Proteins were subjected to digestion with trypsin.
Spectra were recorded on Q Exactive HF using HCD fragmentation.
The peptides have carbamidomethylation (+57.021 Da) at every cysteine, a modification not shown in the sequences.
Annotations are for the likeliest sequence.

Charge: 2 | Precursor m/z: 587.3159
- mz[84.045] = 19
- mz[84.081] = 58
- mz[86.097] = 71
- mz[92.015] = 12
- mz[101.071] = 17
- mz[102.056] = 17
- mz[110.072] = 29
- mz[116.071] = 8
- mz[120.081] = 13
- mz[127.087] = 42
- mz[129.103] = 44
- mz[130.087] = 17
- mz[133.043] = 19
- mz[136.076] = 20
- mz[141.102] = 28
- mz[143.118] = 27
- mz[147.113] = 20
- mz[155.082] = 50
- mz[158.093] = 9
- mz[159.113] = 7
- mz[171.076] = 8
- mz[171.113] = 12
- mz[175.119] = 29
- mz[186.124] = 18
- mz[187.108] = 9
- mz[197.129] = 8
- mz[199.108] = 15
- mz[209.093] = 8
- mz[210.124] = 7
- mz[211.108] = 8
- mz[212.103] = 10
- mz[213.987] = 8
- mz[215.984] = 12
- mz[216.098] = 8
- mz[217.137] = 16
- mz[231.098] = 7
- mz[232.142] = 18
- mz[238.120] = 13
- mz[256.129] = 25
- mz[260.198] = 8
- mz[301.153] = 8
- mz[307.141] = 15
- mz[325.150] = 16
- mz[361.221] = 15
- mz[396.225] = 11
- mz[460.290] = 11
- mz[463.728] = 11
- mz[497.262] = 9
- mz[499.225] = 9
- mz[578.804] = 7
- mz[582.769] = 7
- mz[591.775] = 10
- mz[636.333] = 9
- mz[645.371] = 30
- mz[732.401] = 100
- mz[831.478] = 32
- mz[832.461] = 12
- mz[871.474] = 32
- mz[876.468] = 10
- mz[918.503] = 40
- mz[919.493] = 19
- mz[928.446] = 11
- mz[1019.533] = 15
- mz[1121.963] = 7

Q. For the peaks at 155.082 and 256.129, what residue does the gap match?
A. The two peaks differ by 101.047; this matches threonine (T), residue mass 101.048.

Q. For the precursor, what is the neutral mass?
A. Result 1172.617 Da; calc: (m/z − 1.00728) × 2.

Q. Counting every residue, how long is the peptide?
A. The peptide is 12 residues long.

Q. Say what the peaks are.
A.
175.119 y1+
361.221 y3+
460.290 y4+
645.371 y6+
732.401 y7+
831.478 y8+
918.503 y9+
155.082 b2+
256.129 b3+
158.093 y1-NH3+
238.120 b3-H2O+
325.150 b4-H2O+
127.087 a2+
578.804 prec-NH3++
84.045 imm(Q-NH3)
101.071 imm(Q)

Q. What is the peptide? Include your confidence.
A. GPTSVSGQVSVR (prob. 0.99)

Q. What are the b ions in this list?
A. b2 and b3.

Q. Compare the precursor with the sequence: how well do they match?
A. Referenced to the computed m/z of 587.3148, the error is +2.0 ppm.

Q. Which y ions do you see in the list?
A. y1, y3, y4, y6, y7, y8 and y9.

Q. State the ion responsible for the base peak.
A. m/z: 732.401 | Ion: y7+ | Description: the last 7 residues (SGQVSVR), charge 1+